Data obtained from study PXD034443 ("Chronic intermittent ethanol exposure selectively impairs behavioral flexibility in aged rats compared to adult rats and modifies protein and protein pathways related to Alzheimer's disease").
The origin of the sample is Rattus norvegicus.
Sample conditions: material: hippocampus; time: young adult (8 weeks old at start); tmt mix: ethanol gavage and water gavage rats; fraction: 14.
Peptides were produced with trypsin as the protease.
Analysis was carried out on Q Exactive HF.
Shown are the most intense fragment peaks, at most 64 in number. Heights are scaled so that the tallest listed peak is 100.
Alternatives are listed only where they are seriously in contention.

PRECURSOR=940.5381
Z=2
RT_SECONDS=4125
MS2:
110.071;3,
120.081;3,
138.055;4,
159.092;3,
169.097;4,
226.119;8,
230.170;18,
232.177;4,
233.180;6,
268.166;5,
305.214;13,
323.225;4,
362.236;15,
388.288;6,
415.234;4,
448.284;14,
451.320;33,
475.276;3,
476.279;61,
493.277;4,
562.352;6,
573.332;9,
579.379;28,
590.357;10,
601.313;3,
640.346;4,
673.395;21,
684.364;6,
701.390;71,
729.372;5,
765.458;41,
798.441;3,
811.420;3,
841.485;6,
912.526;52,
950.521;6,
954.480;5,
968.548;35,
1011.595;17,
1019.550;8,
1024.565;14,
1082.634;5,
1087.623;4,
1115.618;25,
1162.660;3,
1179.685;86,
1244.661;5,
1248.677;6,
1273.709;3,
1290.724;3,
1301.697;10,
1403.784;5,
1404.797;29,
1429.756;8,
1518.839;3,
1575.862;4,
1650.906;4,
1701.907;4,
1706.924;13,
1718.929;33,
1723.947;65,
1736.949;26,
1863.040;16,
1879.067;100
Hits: {"(+304.21)-GNPQPAVFWQK(+304.21)": "99%"}
Modified residues: a TMTpro tag on the N-terminus and a TMTpro tag on K11; Error: +0.8 ppm; Bonds covered: 10 of 10; From protein: Roundabout guidance receptor 2 (Robo2, A0ABK0LCL0); Species: Rattus norvegicus; Precursor neutral mass: 1879.062 Da; Stretches of unproven order: none
Identified fragments:
120.08: Imm-F
159.09: Imm-W
169.10: internal PA
226.12: internal PQ
268.17: internal PAV
305.21: cleaved tag
362.24: b1
415.23: internal PAVF
448.28: a2
451.32: y1
476.28: b2
493.28: internal PQPAV
562.35: y2-NH3
573.33: b3
579.38: y2
601.31: internal PAVFW
640.35: internal PQPAVF
673.40: a4
684.36: b4-NH3
701.39: b4
729.37: internal PAVFWQ
765.46: y3
798.44: b5
912.53: y4
968.55: b7
1011.60: y5
1082.63: y6
1087.62: a8
1115.62: b8
1162.66: y7-NH3
1179.69: y7
1273.71: a9
1290.72: y8-NH3
1301.70: b9
1404.80: y9
1429.76: b10
1518.84: y10